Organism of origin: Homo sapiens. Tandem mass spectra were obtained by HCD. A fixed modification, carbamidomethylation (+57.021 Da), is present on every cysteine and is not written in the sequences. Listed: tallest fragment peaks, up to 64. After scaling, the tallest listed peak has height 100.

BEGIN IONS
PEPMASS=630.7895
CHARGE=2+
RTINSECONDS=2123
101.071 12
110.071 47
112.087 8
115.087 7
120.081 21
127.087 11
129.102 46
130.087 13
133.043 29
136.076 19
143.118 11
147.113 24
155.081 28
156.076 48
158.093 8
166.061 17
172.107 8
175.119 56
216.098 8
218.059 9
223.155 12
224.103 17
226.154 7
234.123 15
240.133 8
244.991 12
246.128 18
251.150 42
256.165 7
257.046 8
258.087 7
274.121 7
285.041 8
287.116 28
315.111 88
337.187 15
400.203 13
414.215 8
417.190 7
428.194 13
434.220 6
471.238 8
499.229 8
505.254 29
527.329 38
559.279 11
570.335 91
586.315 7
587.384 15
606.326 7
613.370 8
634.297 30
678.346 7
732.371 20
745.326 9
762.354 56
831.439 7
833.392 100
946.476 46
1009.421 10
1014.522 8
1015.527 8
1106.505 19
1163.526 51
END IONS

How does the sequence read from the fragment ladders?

With m/z 630.7895 and charge 2+, the precursor has a neutral mass of 1259.564 Da.

The y series goes from the C-terminus, and its starting value is water plus a proton (19.018):
y1 175.119: +156.101 = R
y3 434.220: +259.101 = possibly C(+57.02) + V, or M + Q
y4 505.254: +71.034 = A
y5 634.297: +129.043 = E
y6 762.354: +128.057 = Q
y7 833.392: +71.038 = A
y8 946.476: +113.084 = L/I
y9 1106.505: +160.029 = C(+57.02)
y10 1163.526: +57.021 = G
The whole peptide (MH+) lies 97.05 above the last y ion, matching P

b series, read from the N-terminus, starting from a proton (1.007):
b2 155.081: +154.074 = possibly G + P
b3 315.111: +160.030 = C(+57.02)
b4 428.194: +113.083 = L/I
b5 499.229: +71.035 = A

What the steps support is PGCLAQEA<259.101>R; they leave the rest open. I and L are not distinguished.

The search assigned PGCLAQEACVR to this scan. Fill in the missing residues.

Gap 259.101 -> C(+57.02)V (259.099)
Calculated mass 1259.575 Da; observed 1259.564 Da.

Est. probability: 0.90
Fragment ions: {"y_7": 833.392, "b_3": 315.111, "y_1": 175.119, "y_6": 762.354, "y_10": 1163.526, "y_8": 946.476, "y_5": 634.297, "y_4": 505.254, "imm C(cam)": 133.043, "b_2": 155.081, "a_3": 287.116, "y_9": 1106.505, "int CL-CO": 246.128, "a_4": 400.203, "b_4": 428.194, "imm Q": 101.071, "a_2": 127.087, "y_6-NH3": 745.326, "int GC": 218.059, "b_5": 499.229, "a_5": 471.238, "imm R-NH3": 112.087, "y_1-NH3": 158.093, "y_3-NH3": 417.190, "int CL": 274.121, "y_3": 434.220}